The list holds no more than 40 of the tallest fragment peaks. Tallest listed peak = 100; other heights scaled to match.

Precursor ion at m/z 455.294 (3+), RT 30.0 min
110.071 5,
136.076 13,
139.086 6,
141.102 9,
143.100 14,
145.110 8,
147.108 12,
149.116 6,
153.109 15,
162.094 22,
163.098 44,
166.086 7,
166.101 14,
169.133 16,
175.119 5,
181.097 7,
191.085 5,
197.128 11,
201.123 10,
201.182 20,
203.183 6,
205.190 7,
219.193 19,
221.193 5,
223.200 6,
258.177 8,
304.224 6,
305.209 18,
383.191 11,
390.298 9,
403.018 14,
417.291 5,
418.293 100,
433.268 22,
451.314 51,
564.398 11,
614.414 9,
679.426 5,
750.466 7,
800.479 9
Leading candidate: [+304.2054]-LPVADIK[+304.2054] (50%); alternatively [+304.2054]-IPVADIK[+304.2054] (50%)
I/L variants: identical fragment masses.
Precursor neutral mass: 1362.860 Da
Peak assignments, assuming the first: 305.209 intact tag; 383.191 PVAD internal; 390.298 a1; 418.293 b1; 451.314 y1; 564.398 y2; 614.414 b3; 679.426 y3; 750.466 y4; 800.479 b5

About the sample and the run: For digestion, trypsin was used. Acquired on Q Exactive.